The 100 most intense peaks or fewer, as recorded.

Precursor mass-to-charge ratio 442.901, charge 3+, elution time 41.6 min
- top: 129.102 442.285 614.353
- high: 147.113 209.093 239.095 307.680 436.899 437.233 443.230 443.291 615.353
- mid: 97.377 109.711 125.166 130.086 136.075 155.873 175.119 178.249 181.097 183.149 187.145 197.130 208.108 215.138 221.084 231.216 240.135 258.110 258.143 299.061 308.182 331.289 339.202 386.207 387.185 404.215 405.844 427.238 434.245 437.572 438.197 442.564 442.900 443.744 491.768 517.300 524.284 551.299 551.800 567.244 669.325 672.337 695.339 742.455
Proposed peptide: QPTEEKPIQEK, probability 99%
Modifications: none; Formula: C57H95N15O21; Monoisotopic mass: 1325.6827 Da; Residues whose order the peaks leave open: Q1-P2, T3-E5, Q9-E10
Explained peaks: {"129.102": "y1-H2O", "130.086": "y1-NH3", "147.113": "y1", "208.108": "b2-H2O", "209.093": "b2-NH3", "258.110": "internal QE", "258.143": "y2-H2O", "307.680": "y5²⁺", "308.182": "y5²⁺ iso1", "339.202": "internal PIQ", "386.207": "y3-H2O", "387.185": "y3-NH3", "404.215": "y3", "427.238": "y7-H2O²⁺", "436.899": "p-H2O³⁺", "437.233": "p-NH3³⁺", "437.572": "p-NH3³⁺ iso1", "438.197": "b4-H2O", "442.900": "p³⁺", "443.230": "p³⁺ iso1", "491.768": "y8-H2O²⁺", "517.300": "y4", "551.299": "y9²⁺", "551.800": "y9²⁺ iso1", "567.244": "b5-H2O", "614.353": "y5", "615.353": "y5 iso1", "695.339": "b6-H2O", "742.455": "y6"}

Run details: Sample conditions: organism: Saccharomyces cerevisiae. The protein sample was treated with trypsin for digestion. Fragmentation: HCD.